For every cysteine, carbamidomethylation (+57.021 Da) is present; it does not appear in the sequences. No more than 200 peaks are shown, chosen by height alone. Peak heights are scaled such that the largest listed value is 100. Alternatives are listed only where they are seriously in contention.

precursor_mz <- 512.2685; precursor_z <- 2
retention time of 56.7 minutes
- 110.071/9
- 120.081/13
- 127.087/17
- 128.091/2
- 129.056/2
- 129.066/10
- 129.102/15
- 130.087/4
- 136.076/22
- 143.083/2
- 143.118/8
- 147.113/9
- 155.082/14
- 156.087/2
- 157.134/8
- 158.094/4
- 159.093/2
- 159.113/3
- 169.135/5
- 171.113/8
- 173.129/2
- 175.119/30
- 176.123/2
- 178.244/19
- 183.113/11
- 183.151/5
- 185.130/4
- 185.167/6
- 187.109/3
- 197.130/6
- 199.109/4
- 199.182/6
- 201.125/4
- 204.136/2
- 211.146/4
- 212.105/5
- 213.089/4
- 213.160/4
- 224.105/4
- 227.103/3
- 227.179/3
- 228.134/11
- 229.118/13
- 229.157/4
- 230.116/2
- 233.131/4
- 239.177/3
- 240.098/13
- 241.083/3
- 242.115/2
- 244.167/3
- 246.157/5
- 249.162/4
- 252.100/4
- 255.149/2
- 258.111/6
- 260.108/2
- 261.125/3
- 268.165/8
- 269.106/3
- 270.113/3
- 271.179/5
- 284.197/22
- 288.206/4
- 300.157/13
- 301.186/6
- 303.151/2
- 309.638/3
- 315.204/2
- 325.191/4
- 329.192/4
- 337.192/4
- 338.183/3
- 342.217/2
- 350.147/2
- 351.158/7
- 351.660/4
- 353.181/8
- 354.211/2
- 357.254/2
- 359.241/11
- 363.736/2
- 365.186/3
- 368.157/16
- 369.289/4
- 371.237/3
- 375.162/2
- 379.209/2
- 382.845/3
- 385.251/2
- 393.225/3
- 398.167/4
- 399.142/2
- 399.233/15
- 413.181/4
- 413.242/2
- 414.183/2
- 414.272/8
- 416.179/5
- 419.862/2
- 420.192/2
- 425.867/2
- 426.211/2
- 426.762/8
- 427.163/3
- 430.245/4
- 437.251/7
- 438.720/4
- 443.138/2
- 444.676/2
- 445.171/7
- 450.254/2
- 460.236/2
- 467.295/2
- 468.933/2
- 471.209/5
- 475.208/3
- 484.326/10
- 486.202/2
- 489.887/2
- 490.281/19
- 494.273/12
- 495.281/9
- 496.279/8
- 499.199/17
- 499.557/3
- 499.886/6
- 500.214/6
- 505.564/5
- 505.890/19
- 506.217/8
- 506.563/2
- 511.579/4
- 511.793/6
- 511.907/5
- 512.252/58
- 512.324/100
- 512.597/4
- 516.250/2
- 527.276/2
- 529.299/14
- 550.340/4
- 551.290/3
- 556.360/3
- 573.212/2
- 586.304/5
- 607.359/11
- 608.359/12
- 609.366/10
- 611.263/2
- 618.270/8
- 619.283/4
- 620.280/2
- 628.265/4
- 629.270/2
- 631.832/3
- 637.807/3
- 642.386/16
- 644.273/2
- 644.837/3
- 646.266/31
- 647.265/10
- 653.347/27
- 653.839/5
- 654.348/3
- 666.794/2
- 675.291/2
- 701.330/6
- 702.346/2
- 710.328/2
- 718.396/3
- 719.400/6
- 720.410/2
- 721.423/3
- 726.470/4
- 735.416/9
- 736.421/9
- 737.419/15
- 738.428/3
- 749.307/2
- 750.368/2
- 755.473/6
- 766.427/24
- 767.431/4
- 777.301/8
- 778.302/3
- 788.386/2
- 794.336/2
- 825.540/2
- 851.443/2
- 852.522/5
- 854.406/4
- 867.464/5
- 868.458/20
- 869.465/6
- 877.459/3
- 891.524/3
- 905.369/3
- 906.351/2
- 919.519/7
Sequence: EQLYMAIR 99%
Mods: none | Formula: C45H74N12O13S | Calculated mass: 1022.5219 Da | Error: +0.5 ppm | Share of listed intensity explained: 15% | Bonds covered: 6 of 7 | Precursor neutral mass: 1022.522 Da | Residues whose order the peaks leave open: E1-Q2
What each peak is: 175.119 is y1 | 288.206 is y2 | 359.241 is y3 | 490.281 is y4 | 653.347 is y5 | 766.427 is y6 | 258.111 is b2 | 158.094 is y1-NH3 | 271.179 is y2-NH3 | 342.217 is y3-NH3 | 877.459 is y7-NH3 | 240.098 is b2-H2O | 241.083 is b2-NH3 | 353.181 is b3-H2O | 516.250 is b4-H2O | 230.116 is a2 | 136.076 is imm(Y) | 176.123 is y1 isotope | 654.348 is y5 isotope | 767.431 is y6 isotope
Another precursor seems to contribute: GPMQLTFAR, 2+, precursor 510.77. Ions: 155.082 is b2 | 246.157 is y2 | 393.225 is y3 | 414.183 is b4 | 494.273 is y4 | 607.359 is y5 | 735.416 is y6

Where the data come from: The sample was obtained from Moorella thermoacetica ATCC 39073. Sample conditions: strain: ATCC 39073. Cleavage enzyme: trypsin. Fragment spectra were generated by HCD and measured on Orbitrap Fusion Lumos.